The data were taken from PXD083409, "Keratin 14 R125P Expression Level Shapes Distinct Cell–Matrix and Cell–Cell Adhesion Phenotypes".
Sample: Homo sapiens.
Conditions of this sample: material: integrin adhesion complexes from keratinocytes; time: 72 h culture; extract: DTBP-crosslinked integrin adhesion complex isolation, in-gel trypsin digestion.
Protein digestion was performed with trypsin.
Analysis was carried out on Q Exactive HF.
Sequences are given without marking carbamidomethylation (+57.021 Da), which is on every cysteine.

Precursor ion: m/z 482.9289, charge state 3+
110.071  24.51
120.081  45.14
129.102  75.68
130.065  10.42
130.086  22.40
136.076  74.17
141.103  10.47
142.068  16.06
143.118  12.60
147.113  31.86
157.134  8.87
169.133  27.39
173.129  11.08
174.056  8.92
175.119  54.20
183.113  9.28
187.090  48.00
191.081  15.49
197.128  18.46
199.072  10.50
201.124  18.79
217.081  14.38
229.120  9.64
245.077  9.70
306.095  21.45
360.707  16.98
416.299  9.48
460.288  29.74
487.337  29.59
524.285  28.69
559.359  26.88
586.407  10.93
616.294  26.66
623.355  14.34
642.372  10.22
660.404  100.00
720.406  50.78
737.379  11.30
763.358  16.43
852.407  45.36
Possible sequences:
1. KYTSW[Dioxidation]YVALKR [35%]
Explained peaks: 175.119 y1 | 416.299 y3 | 487.337 y4 | 586.407 y5 | 136.076 immonium Y